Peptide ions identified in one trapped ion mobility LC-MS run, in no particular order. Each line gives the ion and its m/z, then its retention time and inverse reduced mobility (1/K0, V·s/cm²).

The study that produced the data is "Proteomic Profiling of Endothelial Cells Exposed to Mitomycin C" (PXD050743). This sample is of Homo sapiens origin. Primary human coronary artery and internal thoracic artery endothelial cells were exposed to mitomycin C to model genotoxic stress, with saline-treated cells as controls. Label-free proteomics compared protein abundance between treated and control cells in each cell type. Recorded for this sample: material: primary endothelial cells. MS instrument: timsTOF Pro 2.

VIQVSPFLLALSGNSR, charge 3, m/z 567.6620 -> 1/K0 0.871, RT 59.6 min
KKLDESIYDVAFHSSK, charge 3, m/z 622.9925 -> 1/K0 0.890, RT 26.1 min
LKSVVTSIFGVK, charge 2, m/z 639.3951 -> 1/K0 0.942, RT 40.1 min
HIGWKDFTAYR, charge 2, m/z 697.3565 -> 1/K0 0.979, RT 26.4 min
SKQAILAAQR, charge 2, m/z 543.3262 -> 1/K0 0.865, RT 9.2 min
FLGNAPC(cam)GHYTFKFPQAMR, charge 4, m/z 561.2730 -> 1/K0 0.837, RT 38.7 min
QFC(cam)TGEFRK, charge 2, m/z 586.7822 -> 1/K0 0.892, RT 12.6 min
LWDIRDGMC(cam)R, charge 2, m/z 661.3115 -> 1/K0 0.941, RT 29.4 min
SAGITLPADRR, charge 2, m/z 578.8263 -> 1/K0 0.914, RT 15.7 min
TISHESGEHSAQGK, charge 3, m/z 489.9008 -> 1/K0 0.762, RT 2.7 min
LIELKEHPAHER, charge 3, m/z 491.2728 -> 1/K0 0.804, RT 9.6 min
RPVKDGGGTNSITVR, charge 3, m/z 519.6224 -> 1/K0 0.823, RT 8.3 min
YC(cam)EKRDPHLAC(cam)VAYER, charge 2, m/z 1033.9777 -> 1/K0 1.121, RT 12.5 min
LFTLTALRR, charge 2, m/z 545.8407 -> 1/K0 0.892, RT 33.7 min
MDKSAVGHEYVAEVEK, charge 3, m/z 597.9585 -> 1/K0 0.929, RT 15.5 min
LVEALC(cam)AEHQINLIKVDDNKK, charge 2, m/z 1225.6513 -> 1/K0 1.315, RT 32.7 min
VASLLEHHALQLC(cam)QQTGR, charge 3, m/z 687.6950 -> 1/K0 0.884, RT 26.3 min
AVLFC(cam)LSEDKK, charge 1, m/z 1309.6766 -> 1/K0 1.554, RT 27.8 min
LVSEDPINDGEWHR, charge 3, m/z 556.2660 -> 1/K0 0.794, RT 24.4 min
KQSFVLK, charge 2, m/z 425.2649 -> 1/K0 0.771, RT 12.1 min
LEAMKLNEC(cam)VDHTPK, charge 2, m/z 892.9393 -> 1/K0 1.121, RT 18.5 min
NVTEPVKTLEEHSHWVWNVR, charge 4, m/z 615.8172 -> 1/K0 0.868, RT 41.0 min
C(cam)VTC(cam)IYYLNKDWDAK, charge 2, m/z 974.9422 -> 1/K0 1.139, RT 36.3 min
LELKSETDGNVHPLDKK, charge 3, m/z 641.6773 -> 1/K0 0.906, RT 14.2 min
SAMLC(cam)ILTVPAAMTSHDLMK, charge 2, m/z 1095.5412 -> 1/K0 1.305, RT 58.4 min
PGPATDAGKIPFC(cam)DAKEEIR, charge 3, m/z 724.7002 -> 1/K0 0.973, RT 25.8 min
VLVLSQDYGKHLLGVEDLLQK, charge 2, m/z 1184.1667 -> 1/K0 1.367, RT 52.9 min
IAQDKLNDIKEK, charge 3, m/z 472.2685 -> 1/K0 0.748, RT 10.0 min
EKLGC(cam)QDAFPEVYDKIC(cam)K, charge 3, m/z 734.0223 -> 1/K0 0.944, RT 31.3 min
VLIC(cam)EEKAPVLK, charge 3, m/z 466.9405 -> 1/K0 0.809, RT 24.0 min
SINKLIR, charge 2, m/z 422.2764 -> 1/K0 0.785, RT 12.2 min
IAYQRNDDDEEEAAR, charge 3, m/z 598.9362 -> 1/K0 0.840, RT 8.7 min
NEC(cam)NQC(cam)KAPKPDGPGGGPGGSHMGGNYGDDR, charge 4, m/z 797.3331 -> 1/K0 0.890, RT 9.6 min
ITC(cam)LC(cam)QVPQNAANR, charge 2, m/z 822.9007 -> 1/K0 1.032, RT 18.6 min
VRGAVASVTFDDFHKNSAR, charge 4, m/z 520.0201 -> 1/K0 0.820, RT 19.9 min
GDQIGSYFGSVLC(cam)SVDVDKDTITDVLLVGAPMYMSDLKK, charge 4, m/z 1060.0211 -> 1/K0 1.194, RT 63.0 min
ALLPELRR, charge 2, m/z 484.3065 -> 1/K0 0.819, RT 24.7 min
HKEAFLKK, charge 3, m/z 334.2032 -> 1/K0 0.660, RT 6.0 min